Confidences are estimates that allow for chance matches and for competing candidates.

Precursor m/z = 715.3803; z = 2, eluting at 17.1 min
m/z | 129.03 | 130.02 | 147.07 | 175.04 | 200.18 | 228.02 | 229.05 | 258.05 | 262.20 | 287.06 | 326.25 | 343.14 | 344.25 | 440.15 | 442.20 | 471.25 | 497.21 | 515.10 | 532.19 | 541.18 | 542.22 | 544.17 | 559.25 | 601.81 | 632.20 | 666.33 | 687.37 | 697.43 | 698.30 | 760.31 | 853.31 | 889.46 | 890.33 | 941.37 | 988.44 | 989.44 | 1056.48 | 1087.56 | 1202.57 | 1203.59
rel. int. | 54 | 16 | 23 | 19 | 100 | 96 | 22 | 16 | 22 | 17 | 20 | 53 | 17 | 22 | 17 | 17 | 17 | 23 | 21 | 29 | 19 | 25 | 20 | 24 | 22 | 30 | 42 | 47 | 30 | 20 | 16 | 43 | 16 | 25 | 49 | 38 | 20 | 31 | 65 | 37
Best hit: NLDVVEQEKIDK - firm, 99%
Mods: none
Formula: C61H104N16O23
Share of listed intensity explained: 62%
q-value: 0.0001
Taxon: Xenopus laevis
Interpreted peaks: 129.03 y1-H2O | 147.07 y1 | 200.18 a2 | 228.02 b2 | 262.20 y2 | 343.14 b3 | 442.20 b4 | 541.18 b5 | 544.17 y9(2+) | 601.81 y10(2+) | 632.20 y5 | 760.31 y6 | 889.46 y7 | 890.33 y7 isotope | 988.44 y8 | 989.44 y8 isotope | 1087.56 y9 | 1202.57 y10 | 1203.59 y10 isotope

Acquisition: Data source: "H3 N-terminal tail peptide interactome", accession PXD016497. The sample was obtained from Xenopus laevis. enzyme=trypsin. Instrument = Orbitrap Fusion; fragmentation = HCD. Fragment masses are of low resolution, good to about 0.5 m/z.